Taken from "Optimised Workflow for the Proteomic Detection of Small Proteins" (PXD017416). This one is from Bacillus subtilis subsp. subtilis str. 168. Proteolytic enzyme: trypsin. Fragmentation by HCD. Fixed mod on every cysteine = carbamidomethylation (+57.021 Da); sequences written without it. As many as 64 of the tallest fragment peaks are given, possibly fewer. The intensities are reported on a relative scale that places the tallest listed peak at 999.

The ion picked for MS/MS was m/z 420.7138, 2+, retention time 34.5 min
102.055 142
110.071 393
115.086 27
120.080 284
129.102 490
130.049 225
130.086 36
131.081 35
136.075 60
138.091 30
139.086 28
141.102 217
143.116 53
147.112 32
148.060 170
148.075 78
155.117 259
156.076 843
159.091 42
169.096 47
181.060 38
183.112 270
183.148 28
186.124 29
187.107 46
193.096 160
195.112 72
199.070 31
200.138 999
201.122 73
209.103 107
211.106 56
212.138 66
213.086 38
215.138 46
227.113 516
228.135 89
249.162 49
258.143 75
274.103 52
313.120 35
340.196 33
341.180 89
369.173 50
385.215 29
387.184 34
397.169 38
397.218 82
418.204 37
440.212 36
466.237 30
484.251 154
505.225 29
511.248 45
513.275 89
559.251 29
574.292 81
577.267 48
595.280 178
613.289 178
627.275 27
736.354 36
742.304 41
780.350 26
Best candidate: NIESGIAH (99%)
Formula: C35H57N11O13
Theoretical neutral mass: 839.4137 Da
Precursor error: -0.8 ppm
Explained intensity: 51%
Bond coverage: 6 of 7
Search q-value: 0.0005
Source protein: Small ribosomal subunit protein uS11 (rpsK, P04969)
Location: 17-24
Order not shown by the fragments: N1-I2
Peak assignments:
156.076  y1
227.113  y2
340.196  y3
397.218  y4
484.251  y5
613.289  y6
228.135  b2
209.103  y2-H2O
466.237  y5-H2O
595.280  y6-H2O
211.106  b2-NH3
200.138  a2
258.143  internal-SGI
274.103  internal-ESG
387.184  internal-IESG
102.055  E immonium
110.071  H immonium